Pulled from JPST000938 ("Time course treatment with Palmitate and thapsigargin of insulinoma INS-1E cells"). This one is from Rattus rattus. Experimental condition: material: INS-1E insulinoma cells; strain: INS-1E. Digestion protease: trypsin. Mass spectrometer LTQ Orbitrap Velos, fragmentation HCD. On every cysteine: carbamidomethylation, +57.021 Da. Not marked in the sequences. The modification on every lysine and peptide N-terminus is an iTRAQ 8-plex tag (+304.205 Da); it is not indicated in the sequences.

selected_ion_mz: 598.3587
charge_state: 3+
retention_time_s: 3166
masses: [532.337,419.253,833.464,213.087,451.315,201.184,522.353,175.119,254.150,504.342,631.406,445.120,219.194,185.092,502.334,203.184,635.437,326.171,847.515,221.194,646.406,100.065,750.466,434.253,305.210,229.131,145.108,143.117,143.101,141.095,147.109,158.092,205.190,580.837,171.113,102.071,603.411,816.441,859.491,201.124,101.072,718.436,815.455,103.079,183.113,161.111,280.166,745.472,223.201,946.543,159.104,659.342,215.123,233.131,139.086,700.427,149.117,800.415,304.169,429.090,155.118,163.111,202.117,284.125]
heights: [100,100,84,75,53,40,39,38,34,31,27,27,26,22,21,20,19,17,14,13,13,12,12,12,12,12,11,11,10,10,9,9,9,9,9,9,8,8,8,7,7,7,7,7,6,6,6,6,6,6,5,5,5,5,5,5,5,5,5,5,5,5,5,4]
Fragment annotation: 451.315 [y1], 522.353 [y2], 635.437 [y3], 750.466 [y4], 847.515 [y5], 419.253 [b1], 532.337 [b2], 631.406 [b3], 718.436 [b4], 833.464 [b5], 946.543 [b6], 700.427 [b4-H2O], 815.455 [b5-H2O], 816.441 [b5-NH3], 504.342 [a2], 603.411 [a3], 185.092 [int PD-CO], 213.087 [int PD], 326.171 [int DIP], 305.210 [tag ion]
Proposed sequence: NLVSDIPDLAK (prob. 99%)
PTMs: only the fixed ones
Precursor mass error: -0.7 ppm
Matched intensity: 57%
Bond coverage: 10 of 10
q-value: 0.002
Neutral mass: 1792.054 Da